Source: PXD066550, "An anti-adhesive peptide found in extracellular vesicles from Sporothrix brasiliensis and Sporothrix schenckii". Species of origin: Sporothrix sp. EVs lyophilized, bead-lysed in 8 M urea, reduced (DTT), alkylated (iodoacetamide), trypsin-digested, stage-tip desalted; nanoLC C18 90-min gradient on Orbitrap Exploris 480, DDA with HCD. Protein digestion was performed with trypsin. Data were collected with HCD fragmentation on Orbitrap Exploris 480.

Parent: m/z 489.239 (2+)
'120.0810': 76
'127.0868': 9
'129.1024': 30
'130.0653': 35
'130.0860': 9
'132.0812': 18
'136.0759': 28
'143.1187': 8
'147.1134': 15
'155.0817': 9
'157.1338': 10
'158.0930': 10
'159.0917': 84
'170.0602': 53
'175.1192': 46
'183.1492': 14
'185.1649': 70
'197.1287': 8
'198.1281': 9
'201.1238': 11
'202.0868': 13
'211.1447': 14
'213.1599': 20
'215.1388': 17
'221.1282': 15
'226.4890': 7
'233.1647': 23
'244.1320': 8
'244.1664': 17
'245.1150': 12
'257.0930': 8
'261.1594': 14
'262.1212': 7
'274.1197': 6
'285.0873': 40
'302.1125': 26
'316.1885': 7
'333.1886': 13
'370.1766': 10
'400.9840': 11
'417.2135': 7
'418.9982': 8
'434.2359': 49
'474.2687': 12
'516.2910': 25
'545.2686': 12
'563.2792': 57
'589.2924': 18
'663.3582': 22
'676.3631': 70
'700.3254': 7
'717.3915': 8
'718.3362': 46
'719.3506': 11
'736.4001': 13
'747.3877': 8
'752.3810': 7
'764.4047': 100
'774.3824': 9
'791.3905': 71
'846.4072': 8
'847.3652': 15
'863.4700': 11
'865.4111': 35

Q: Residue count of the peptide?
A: 8 residues.

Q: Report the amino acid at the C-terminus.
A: Arginine, R.

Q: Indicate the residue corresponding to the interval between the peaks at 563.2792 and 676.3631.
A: A difference of 113.0839 is observed; it matches leucine or isoleucine (L/I), residue mass 113.0841.

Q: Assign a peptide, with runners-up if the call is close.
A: {"WDIETGTR": "firm, 99%"}

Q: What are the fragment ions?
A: Imm-W (159.0917) | y7 (791.3905) | y6 (676.3631) | y5 (563.2792) | y4 (434.2359) | y1 (175.1192) | b2 (302.1125) | y3 (333.1886) | y5-18 (545.2686) | y1-17 (158.0930) | y4-17 (417.2135) | a2 (274.1197)

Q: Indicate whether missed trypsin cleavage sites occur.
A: It has none.

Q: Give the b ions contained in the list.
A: b2.